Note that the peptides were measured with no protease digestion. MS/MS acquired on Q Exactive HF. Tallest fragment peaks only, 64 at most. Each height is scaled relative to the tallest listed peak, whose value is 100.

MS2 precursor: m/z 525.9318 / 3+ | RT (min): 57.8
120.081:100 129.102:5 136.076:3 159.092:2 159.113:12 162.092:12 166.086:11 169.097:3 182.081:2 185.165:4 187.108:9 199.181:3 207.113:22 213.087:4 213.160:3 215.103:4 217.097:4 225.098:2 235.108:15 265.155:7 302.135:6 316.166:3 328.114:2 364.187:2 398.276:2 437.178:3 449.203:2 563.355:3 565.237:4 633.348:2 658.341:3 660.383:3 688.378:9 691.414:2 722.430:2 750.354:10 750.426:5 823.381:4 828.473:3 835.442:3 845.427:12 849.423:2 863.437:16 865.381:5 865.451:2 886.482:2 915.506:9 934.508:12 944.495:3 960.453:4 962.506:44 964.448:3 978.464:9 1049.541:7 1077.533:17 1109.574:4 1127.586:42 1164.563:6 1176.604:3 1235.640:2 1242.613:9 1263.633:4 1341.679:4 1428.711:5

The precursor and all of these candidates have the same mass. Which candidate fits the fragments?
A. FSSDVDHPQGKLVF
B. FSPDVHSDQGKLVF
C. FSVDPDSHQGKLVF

Choice C, FSVDPDSHQGKLVF. b and y ions matched to peaks: 7 for A, 7 for B and 12 for C.

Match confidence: 99%
Fragment annotation:
- 166.086: y1 +F
- 265.155: y2 +V
- 563.355: y5 +GKL
- 691.414: y6 +Q
- 828.473: y7 +H
- 915.506: y8 +S
- 1127.586: y10 +PD
- 1242.613: y11 +D
- 1341.679: y12 +V
- 1428.711: y13 +S
- 235.108: b2 +FS
- 449.203: b4 +VD
- 1109.574: y10-H2O
- 217.097: b2-H2O
- 316.166: b3-H2O
- 207.113: a2
- 159.113: int(SV-CO)
- 169.097: int(SV-H2O)
- 185.165: int(LV-CO)
- 187.108: int(SV)
- 213.087: int(DP)
- 213.160: int(LV)
- 215.103: int(VD)
- 225.098: int(SH)
- 302.135: int(SVD)
- 328.114: int(DPD)
- 398.276: int(GKLV)
- 437.178: int(PDSH)
- 565.237: int(PDSHQ)
- 120.081: Imm-F